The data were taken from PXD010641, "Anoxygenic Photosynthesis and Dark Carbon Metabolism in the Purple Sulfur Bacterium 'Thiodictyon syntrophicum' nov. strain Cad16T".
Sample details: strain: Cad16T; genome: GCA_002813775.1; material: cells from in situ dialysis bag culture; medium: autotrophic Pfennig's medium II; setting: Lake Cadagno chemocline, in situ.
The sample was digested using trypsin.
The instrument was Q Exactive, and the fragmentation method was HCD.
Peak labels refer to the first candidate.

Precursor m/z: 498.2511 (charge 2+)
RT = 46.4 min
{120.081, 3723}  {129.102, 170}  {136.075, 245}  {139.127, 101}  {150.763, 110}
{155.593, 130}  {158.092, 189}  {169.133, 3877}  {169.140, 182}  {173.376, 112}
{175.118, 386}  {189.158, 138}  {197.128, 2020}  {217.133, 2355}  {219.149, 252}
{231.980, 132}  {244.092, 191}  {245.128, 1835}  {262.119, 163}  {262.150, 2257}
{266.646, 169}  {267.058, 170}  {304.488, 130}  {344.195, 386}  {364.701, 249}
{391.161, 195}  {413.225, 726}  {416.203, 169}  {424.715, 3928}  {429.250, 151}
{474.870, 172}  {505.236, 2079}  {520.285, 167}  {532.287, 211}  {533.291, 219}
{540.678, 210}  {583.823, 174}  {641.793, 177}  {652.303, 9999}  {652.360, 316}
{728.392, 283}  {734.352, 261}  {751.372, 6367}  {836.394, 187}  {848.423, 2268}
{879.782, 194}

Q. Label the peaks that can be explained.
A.
175.12: y1 +R
262.15: y2 +S
505.24: y4 +NE
652.30: y5 +F
751.37: y6 +V
848.42: y7 +P
424.72: y7^2+
245.13: b2 +FP
344.20: b3 +V
734.35: b6 +FNE
158.09: y1-NH3
416.20: y7-NH3^2+
217.13: a2
169.13: internal PV-CO
197.13: internal PV
244.09: internal NE
262.12: internal FN
391.16: internal FNE
120.08: F immonium

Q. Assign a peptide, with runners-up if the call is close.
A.
1. FPVFNESR - 0.99

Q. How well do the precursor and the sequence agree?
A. m/z (calc) = 498.2509; error = +0.4 ppm.

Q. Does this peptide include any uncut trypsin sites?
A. Count: 0.

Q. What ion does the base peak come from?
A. m/z 652.303 is assigned as y5, that is, the last 5 residues (FNESR), charge 1+.

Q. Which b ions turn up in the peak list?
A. b2, b3 and b6.